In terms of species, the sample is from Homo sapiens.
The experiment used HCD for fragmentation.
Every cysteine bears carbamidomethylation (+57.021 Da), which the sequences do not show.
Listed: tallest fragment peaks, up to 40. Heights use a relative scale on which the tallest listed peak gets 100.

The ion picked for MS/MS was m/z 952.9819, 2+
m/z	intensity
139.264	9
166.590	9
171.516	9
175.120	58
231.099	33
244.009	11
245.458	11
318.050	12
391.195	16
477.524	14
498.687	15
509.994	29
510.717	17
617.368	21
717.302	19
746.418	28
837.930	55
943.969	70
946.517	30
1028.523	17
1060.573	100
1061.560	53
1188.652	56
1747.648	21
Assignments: 175.120 (y1 +R), 391.195 (y3 +TD), 617.368 (y5 +LL), 746.418 (y6 +E), 946.517 (y8 +TV), 1060.573 (y9 +N), 1188.652 (y10 +K), 837.930 (y14^2), 231.099 (b2 +TE), 717.302 (b6), 943.969 (parent-H2O^2)
Leading candidate: TELDEEKNTVELLTDR (99%)
Calculated mass: 1903.9375 Da
Matched intensity: 68%